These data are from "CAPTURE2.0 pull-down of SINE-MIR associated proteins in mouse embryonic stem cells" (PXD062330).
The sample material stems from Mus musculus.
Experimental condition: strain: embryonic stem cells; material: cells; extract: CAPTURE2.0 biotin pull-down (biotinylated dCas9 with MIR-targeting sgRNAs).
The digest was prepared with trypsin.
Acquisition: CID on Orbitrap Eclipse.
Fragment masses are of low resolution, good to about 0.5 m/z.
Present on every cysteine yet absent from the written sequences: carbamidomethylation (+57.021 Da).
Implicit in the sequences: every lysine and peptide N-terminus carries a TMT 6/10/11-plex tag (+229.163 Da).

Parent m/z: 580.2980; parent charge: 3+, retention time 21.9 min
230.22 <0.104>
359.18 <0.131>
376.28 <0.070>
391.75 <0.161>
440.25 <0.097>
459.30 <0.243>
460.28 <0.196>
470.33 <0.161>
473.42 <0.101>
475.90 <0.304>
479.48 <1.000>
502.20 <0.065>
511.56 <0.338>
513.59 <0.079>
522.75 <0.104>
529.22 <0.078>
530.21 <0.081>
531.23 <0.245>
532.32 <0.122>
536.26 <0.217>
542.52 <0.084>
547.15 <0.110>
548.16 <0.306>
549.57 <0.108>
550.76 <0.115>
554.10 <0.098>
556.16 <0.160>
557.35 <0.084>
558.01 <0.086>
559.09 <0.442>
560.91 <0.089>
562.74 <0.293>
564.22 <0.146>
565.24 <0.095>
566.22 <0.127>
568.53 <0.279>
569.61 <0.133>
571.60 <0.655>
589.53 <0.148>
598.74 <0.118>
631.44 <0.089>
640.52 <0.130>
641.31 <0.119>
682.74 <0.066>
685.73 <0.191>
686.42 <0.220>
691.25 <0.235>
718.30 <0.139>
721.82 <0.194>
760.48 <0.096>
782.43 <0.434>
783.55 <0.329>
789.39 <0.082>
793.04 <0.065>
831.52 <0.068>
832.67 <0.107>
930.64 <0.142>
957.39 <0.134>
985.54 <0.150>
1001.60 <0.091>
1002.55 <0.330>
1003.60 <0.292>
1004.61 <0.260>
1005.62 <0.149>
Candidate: TQPPEPAAEETPSR
Confidence: confident
Modifications: only the fixed ones; Elemental formula: C71[13C]4H120N19[15N]O27; Calculated mass: 1737.8736 Da; Precursor mass error: -0.8 ppm; Explained intensity: 27%; Cleavages seen: 7 of 13; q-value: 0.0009; Protein: Protein ELYS (Ahctf1, Q8CJF7); Residues: 1832-1845; Species: Mus musculus; Measured neutral mass: 1737.872 Da; Order not fixed by the main ion series: T1-Q2, P4-E5, P6-A7, P12-R14
Peak annotations: [(359.18, "y3+"), (459.30, "b2+"), (475.90, "b7++"), (479.48, "y9++"), (502.20, "b8-H2O++"), (511.56, "b8++"), (556.16, "b3+"), (640.52, "b10++"), (718.30, "y6+"), (782.43, "b5+"), (789.39, "y7+"), (957.39, "y9+")]